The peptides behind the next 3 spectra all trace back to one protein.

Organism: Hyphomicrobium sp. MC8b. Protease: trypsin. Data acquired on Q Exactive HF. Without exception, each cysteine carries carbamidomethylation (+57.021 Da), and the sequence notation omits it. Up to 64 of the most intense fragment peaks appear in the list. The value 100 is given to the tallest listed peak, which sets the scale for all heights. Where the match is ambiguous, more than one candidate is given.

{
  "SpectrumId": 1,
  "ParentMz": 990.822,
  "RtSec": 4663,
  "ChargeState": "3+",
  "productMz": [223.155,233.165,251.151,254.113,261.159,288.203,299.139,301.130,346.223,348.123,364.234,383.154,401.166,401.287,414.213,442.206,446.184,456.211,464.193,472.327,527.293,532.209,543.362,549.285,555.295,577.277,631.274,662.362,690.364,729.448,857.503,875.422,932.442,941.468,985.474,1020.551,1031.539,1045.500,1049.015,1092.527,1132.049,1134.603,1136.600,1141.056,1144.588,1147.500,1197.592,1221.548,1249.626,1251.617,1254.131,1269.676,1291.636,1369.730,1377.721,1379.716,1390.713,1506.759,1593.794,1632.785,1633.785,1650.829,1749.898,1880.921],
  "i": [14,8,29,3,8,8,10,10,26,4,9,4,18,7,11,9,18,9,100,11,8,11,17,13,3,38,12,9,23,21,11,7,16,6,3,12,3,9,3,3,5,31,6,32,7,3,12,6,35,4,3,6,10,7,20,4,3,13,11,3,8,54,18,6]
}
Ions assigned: 223.155 int. HL-CO; 251.151 int. HL; 288.203 y2; 299.139 a2; 301.130 int. YH; 348.123 int. SEM; 364.234 int. HLL; 401.166 int. PSSE; 401.287 y3; 414.213 int. YHL; 446.184 b3-H2O; 464.193 b3; 472.327 y4; 532.209 int. PSSEM; 543.362 y5; 549.285 a4; 577.277 b4; 631.274 int. PSSEMV; 662.362 a5; 690.364 b5; 729.448 y6; 857.503 y7; 932.442 y16-NH3++; 1020.551 y8; 1049.015 y18++; 1092.527 y19++; 1132.049 y20-H2O++; 1134.603 y9; 1141.056 y20++; 1197.592 y21++; 1221.548 b10; 1249.626 y10; 1254.131 y22++; 1377.721 y11; 1506.759 y12; 1593.794 y13; 1632.785 y14-H2O; 1633.785 y14-NH3; 1650.829 y14; 1749.898 y15; 1880.921 y16
Best hit: YYHLLPSSEMVGSEKDNYQWAALLR, probability 0.99

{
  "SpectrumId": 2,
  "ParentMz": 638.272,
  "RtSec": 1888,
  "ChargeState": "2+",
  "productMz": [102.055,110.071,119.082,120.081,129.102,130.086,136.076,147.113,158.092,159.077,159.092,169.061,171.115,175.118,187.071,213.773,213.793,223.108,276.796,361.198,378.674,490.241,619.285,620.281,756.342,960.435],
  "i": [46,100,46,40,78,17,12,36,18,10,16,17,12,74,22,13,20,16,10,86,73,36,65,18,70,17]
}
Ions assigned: 102.055 a1; 110.071 imm H; 120.081 imm F; 158.092 y1-NH3; 159.077 a2; 159.092 imm W; 169.061 b2-H2O; 175.118 y1; 187.071 b2; 361.198 y2; 378.674 y5++; 490.241 y3; 619.285 y4; 756.342 y5; 960.435 y7
Best hit: EGEGFHEEWR, probability 0.99

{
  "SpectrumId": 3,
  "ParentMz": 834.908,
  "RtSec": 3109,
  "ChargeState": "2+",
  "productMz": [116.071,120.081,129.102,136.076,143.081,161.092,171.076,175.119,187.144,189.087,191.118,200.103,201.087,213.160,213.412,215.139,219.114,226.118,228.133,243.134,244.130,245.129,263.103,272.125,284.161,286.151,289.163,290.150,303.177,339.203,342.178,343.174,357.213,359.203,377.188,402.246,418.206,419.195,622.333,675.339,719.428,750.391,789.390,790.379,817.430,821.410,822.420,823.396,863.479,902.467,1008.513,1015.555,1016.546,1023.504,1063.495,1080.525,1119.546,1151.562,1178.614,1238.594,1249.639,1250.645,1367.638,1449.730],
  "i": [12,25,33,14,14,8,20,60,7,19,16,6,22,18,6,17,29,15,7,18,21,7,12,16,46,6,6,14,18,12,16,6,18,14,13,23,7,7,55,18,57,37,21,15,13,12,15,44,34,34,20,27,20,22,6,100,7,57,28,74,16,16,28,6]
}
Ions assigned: 136.076 imm Y; 161.092 a2; 171.076 b2-H2O; 175.119 y1; 187.144 int. TL-CO; 189.087 b2; 215.139 int. TL; 228.133 int. VQ; 243.134 int. LE; 284.161 b3-H2O; 286.151 y2-NH3; 303.177 y2; 402.246 y3; 622.333 y5; 750.391 y6; 863.479 y7; 1023.504 y8; 1063.495 y9-NH3; 1080.525 y9; 1151.562 y10; 1238.594 y11; 1367.638 y12
Best hit: STLESAGCLQGYVQR, probability 0.99
Looks chimeric with: FAAEAYILNKEEGGR, charge 2, m/z 834.43; its peaks: 219.114 b2; 289.163 y3; 290.150 b3; 418.206 y4; 419.195 b4; 675.339 y6; 789.390 y7; 902.467 y8; 1015.555 y9; 1178.614 y10; 1250.645 b11; 1449.730 y13

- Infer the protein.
  Uncharacterized conserved protein, Alpha-E superfamily (SAMN04488557_3097, A0A1I7NRL4, Hyphomicrobium facile).

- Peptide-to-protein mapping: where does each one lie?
  EGEGFHEEWR (38-47), STLESAGCLQGYVQR (48-62), YYHLLPSSEMVGSEKDNYQWAALLR (182-206).

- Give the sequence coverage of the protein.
  Coverage = 50/315 residues = 16%.